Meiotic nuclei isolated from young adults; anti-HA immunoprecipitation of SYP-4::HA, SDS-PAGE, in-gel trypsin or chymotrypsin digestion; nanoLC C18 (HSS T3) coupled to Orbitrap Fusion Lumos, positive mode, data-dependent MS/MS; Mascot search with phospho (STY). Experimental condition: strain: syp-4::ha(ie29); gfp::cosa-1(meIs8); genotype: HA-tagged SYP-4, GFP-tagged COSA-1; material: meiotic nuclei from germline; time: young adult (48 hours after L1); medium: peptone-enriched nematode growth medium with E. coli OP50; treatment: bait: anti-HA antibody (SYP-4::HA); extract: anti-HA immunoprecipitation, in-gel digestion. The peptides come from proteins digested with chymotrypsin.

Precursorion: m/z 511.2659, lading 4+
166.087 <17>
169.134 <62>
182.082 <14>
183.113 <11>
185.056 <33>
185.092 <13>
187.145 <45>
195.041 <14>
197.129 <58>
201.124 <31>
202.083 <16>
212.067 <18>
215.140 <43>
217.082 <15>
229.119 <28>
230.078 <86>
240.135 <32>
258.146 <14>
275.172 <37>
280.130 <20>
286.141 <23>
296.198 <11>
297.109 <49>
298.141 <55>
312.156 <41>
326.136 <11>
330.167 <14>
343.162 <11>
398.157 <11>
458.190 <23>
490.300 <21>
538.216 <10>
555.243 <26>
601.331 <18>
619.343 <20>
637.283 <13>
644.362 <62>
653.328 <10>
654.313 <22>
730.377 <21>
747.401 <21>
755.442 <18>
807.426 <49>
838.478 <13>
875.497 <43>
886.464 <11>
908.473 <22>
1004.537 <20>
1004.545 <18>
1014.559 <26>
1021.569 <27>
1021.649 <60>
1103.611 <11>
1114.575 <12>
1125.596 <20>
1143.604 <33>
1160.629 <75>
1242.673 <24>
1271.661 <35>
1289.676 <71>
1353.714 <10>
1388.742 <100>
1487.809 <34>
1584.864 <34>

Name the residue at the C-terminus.
Residue: glutamine (Q).

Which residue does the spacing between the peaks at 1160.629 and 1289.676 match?
Gap of 129.047 observed, consistent with residue mass 129.043 for glutamate (E).

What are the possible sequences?
DNIDPVVEGVEKQESKKQ
ID confidence: secure

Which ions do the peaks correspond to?
275.17 [y2], 490.30 [y4], 619.34 [y5], 747.40 [y6], 875.50 [y7], 1004.54 [y8], 1103.61 [y9], 1160.63 [y10], 1289.68 [y11], 1388.74 [y12], 1487.81 [y13], 1584.86 [y14], 230.08 [b2], 343.16 [b3], 458.19 [b4], 555.24 [b5], 654.31 [b6], 258.15 [y2-NH3], 601.33 [y5-H2O], 730.38 [y6-NH3], 1143.60 [y10-NH3], 1271.66 [y11-H2O], 212.07 [b2-H2O], 326.14 [b3-NH3], 538.22 [b5-NH3], 637.28 [b6-NH3], 202.08 [a2], 169.13 [internal PV-CO], 197.13 [internal PV], 201.12 [internal ID-CO], 217.08 [internal ES], 229.12 [internal ID], 286.14 [internal VEG], 296.20 [internal PVV], 312.16 [internal DPV]

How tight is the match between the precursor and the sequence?
Calculated m/z: 511.2655; error: +0.8 ppm.

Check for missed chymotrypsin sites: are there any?
No, none.

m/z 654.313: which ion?
The ion b6 gives the peak at m/z 654.313; it corresponds to the first 6 residues (DNIDPV), charge 1+.

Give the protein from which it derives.
F-ATPase gamma subunit (CELE_Y69A2AR.18, Q95XJ0), residues 78 to 95.